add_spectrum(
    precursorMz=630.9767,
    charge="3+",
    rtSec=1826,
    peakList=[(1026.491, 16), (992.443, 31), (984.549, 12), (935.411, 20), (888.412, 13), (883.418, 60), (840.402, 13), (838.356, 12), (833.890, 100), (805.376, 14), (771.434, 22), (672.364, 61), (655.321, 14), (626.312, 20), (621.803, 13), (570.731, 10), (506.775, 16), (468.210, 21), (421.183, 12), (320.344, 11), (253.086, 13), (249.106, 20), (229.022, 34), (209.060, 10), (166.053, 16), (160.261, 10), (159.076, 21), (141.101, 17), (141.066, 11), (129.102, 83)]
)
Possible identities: {"KGTVTGQVQGPEDKVNSM[Oxidation]": 0.90}
PTMs: oxidation on M18; Molecular formula: C77H131N23O30S; Monoisotopic mass: 1889.9153 Da; Bond coverage: 7 of 17; Precursor neutral mass: 1889.908 Da; Residues whose order the peaks leave open: K1-Q7, E12-N16
Ion assignments: 166.053: y1 | 253.086: y2 | 838.356: y7 | 935.411: y8 | 468.210: y8++ | 992.443: y9 | 672.364: b7 | 771.434: b8

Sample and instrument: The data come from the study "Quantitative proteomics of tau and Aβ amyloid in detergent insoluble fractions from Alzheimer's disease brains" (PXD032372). Taxon: Homo sapiens. Experimental condition: material: frontal cortex; clinical group: Alzheimer's disease. The proteins had been digested by Lys-N. Note that the data were acquired on Orbitrap Eclipse with HCD fragmentation.